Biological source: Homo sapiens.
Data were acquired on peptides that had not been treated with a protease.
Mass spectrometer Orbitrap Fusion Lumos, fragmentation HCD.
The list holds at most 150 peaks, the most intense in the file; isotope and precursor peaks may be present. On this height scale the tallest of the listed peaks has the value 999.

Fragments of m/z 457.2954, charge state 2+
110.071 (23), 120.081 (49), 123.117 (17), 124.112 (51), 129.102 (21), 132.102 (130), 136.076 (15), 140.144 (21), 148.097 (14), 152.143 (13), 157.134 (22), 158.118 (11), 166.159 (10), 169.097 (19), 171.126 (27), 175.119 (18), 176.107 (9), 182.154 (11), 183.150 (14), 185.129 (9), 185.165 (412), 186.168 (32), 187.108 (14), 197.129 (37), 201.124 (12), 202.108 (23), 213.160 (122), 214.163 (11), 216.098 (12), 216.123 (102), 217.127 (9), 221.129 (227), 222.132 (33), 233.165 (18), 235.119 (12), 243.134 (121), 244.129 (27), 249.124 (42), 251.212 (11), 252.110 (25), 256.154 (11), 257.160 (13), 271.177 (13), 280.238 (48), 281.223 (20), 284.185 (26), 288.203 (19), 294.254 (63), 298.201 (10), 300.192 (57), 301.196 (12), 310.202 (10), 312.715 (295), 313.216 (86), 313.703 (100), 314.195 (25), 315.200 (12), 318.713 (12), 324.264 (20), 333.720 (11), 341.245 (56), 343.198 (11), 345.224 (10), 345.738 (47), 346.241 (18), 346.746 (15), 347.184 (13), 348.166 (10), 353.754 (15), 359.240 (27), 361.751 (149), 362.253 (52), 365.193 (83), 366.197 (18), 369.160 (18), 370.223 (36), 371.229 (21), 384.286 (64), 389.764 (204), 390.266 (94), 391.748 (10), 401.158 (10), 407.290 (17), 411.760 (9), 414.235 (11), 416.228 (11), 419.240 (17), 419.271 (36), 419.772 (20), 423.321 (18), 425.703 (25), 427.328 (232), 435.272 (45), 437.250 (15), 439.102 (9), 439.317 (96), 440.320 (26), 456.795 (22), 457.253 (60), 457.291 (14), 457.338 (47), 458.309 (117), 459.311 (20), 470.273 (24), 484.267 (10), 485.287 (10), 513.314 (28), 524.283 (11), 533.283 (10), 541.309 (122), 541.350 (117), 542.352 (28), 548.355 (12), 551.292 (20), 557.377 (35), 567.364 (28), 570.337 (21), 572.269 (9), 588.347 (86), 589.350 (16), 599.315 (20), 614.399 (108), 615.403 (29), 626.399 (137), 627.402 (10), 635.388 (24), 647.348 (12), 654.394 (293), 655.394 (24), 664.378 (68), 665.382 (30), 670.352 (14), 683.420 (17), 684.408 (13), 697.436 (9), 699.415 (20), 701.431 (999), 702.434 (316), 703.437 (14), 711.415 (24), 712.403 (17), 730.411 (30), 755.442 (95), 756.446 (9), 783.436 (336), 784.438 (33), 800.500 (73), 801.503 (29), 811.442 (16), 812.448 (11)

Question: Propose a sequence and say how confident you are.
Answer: LVSGVVARL
Probability correct: 0.99

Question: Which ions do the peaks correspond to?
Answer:
132.102	y1
288.203	y2
359.240	y3
557.377	y5
614.399	y6
701.431	y7
800.500	y8
213.160	b2
300.192	b3
391.748	b8²⁺
271.177	y2-NH3
683.420	y7-H2O
684.408	y7-NH3
185.165	a2
244.129	internal VSG
343.198	internal VSGV
186.168	a2 13C
214.163	b2 13C
301.196	b3 13C
615.403	y6 13C
702.434	y7 13C
703.437	y7 13C2
801.503	y8 13C